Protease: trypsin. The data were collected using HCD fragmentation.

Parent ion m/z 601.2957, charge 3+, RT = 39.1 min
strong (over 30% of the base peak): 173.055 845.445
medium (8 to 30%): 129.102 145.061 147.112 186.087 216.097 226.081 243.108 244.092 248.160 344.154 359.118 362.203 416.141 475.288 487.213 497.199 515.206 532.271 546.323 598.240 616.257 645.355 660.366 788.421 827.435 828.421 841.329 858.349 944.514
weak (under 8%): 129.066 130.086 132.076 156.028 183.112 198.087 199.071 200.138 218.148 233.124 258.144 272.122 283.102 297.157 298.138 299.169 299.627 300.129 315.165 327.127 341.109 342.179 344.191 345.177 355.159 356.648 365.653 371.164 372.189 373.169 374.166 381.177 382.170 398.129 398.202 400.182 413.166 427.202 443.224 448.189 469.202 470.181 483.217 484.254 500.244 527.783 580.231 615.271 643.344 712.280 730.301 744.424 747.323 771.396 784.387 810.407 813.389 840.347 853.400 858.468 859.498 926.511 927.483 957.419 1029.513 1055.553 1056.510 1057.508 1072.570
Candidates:
  N(+0.98)GADGVTNQVGQNALNTK [99%]
Formula: C72H120N24O30 | Error: +2.8 ppm | Explained intensity: 77% | Bonds covered: 16 of 17 | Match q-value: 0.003 | Measured neutral mass: 1800.865 Da
Labelled peaks:
m/z 147.11: y1+ +K
m/z 248.16: y2+ +T
m/z 362.20: y3+ +N
m/z 475.29: y4+ +L
m/z 546.32: y5+ +A
m/z 660.37: y6+ +N
m/z 788.42: y7+ +Q
m/z 845.45: y8+ +G
m/z 944.51: y9+ +V
m/z 1072.57: y10+ +Q
m/z 173.06: b2+ +N(+0.98)G
m/z 244.09: b3+ +A
m/z 359.12: b4+ +D
m/z 416.14: b5+ +G
m/z 515.21: b6+ +V
m/z 616.26: b7+ +T
m/z 730.30: b8+ +N
m/z 858.35: b9+ +Q
m/z 957.42: b10+ +V
m/z 129.10: y1-H2O+
m/z 130.09: y1-NH3+
m/z 344.19: y3-H2O+
m/z 345.18: y3-NH3+
m/z 643.34: y6-NH3+
m/z 771.40: y7-NH3+
m/z 827.44: y8-H2O+
m/z 828.42: y8-NH3+
m/z 926.51: y9-H2O+
m/z 927.48: y9-NH3+
m/z 1055.55: y10-NH3+
m/z 527.78: y10-H2O++
m/z 156.03: b2-NH3+
m/z 226.08: b3-H2O+
m/z 341.11: b4-H2O+
m/z 398.13: b5-H2O+
m/z 497.20: b6-H2O+
m/z 598.24: b7-H2O+
m/z 712.28: b8-H2O+
m/z 840.35: b9-H2O+
m/z 841.33: b9-NH3+
m/z 145.06: a2+
m/z 216.10: a3+
m/z 487.21: a6+
m/z 129.07: internal GA
m/z 186.09: internal GQ
m/z 243.11: internal NQ
m/z 258.14: internal GVT
m/z 272.12: internal DGV
m/z 297.16: internal VTN-H2O
m/z 299.17: internal NAL
m/z 300.13: internal GQN
m/z 315.17: internal VTN
m/z 342.18: internal NQV
m/z 344.15: internal TNQ
m/z 371.16: internal GQNA
m/z 372.19: internal GVTN
m/z 373.17: internal DGVT
m/z 443.22: internal VTNQ